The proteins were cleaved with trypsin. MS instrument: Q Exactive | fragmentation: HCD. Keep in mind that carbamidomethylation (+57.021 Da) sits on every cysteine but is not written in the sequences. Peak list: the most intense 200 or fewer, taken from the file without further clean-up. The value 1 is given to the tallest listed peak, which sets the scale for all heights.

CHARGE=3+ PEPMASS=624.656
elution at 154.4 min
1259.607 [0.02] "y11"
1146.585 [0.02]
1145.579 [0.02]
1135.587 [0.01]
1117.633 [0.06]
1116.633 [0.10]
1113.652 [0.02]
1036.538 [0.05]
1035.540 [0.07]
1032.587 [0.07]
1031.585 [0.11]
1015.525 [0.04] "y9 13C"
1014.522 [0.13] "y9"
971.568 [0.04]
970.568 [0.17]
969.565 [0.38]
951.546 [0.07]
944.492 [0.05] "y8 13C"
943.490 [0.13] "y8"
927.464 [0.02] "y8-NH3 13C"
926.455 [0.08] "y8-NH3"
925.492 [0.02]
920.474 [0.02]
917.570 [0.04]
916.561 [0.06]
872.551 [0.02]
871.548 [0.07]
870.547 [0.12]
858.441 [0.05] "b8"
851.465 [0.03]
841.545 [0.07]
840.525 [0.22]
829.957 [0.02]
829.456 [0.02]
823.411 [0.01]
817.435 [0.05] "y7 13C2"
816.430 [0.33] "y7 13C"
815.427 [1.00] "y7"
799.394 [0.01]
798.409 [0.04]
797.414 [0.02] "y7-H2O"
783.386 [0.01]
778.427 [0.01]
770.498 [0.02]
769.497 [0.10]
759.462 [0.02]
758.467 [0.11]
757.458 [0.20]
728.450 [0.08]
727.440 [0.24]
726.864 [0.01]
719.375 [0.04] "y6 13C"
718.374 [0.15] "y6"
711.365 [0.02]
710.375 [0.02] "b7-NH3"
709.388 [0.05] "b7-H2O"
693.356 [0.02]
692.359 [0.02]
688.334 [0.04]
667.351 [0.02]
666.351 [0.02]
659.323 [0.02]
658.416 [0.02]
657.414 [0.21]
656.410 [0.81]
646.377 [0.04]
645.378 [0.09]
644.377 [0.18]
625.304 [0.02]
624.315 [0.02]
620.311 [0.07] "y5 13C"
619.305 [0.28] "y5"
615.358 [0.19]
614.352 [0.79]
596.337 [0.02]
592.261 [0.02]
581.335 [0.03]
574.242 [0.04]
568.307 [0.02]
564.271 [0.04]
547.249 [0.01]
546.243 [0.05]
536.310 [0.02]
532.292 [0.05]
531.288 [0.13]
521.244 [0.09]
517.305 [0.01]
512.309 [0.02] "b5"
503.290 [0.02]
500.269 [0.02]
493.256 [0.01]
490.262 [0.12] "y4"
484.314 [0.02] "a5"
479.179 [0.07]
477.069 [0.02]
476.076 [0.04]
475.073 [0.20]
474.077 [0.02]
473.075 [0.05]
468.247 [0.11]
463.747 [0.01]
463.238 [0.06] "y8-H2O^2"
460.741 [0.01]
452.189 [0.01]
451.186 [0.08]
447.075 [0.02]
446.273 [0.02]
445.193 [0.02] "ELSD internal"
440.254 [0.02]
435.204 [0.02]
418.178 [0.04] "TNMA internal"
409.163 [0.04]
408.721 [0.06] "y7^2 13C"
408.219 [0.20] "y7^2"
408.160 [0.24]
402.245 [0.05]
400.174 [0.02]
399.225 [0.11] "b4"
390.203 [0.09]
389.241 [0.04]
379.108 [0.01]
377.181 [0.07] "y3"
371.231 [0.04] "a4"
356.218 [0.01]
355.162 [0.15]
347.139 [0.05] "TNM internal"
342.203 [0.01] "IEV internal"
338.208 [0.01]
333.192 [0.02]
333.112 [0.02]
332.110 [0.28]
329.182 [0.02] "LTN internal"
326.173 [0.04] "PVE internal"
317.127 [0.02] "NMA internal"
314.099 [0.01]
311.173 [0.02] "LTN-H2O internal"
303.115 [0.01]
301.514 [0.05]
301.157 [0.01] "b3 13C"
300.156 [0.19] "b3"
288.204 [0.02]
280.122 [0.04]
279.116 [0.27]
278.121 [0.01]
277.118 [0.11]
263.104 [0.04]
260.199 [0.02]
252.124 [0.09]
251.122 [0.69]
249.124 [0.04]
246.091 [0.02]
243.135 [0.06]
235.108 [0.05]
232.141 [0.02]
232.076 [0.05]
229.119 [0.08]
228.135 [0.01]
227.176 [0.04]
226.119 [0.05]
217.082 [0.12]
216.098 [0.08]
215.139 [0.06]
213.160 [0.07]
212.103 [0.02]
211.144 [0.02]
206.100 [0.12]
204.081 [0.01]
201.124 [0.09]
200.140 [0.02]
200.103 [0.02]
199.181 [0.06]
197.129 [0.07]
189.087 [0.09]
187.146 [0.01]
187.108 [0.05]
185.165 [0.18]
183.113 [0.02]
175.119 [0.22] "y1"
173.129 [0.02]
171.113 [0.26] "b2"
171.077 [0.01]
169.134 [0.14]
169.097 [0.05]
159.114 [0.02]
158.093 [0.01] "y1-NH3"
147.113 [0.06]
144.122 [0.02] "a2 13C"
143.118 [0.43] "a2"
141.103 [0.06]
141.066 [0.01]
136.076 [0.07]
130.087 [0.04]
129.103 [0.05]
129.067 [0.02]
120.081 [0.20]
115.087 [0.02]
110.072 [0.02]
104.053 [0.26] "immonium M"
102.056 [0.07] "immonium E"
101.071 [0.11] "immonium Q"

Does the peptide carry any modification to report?
No reportable modification.

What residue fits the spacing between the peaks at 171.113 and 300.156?
A residue mass of 129.043, that of glutamate (E), matches the observed gap of 129.043.

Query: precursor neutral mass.
1870.946 Da, where the mass equals 3 times (m/z − 1.00728).

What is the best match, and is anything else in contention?
1. GIEVLTNMAQPVELSDR | 99%